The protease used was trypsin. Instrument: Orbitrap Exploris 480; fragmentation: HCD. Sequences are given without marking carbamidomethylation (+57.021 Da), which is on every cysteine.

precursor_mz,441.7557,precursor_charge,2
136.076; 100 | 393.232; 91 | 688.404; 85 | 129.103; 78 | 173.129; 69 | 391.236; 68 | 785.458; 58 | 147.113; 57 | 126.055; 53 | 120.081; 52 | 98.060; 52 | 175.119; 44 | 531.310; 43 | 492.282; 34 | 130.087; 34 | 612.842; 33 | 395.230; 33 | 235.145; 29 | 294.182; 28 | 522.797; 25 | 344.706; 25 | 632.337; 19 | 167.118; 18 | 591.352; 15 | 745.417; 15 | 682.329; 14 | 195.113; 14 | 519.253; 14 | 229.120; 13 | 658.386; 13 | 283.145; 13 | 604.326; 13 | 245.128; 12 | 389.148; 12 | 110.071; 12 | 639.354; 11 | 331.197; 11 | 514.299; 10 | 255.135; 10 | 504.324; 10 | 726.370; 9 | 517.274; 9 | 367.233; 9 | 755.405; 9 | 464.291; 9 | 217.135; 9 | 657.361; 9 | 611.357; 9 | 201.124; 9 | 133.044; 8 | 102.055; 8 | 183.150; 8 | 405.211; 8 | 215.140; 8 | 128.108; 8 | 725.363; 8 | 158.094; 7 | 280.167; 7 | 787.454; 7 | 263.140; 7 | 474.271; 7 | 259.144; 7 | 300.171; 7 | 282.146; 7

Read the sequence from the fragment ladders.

In neutral form, the 2+ precursor at m/z 441.7557 has a mass of 881.497 Da.

With water plus a proton (19.018) as the starting point, the y ladder from the C-terminus reads:
y1 147.113: +128.095 = K
y2 294.182: +147.069 = F
y3 391.236: +97.054 = P
y4 504.324: +113.088 = L/I
y5 591.352: +87.028 = S
y6 688.404: +97.052 = P
y7 785.458: +97.054 = P
Delta mass, final y ion to intact peptide (MH+): 97.05 = P

b ladder, read from the N-terminal end, beginning with a proton (1.007):
b2 195.113: +194.106 = perhaps P + P
b 492.282: +297.169 = an unresolved gap
Gap from the last b ion to MH+ - H2O: 372.21 = an unresolved gap

PPPSLPFK, calculated mass 881.501 Da, is the peptide that was matched. These steps cannot tell L from I.

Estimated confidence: 90%
Marked peaks: y1 (147.113), y2 (294.182), y3 (391.236), y4 (504.324), y5 (591.352), y6 (688.404), y6++ (344.706), y7 (785.458), y7++ (393.232), b2 (195.113), b5 (492.282), y1-H2O (129.103), y1-NH3 (130.087), b5-H2O (474.271), a2 (167.118), a5 (464.291), internal-PPS (282.146), internal-PPSL (395.230), internal-PPSLPF (639.354), Imm-F (120.081)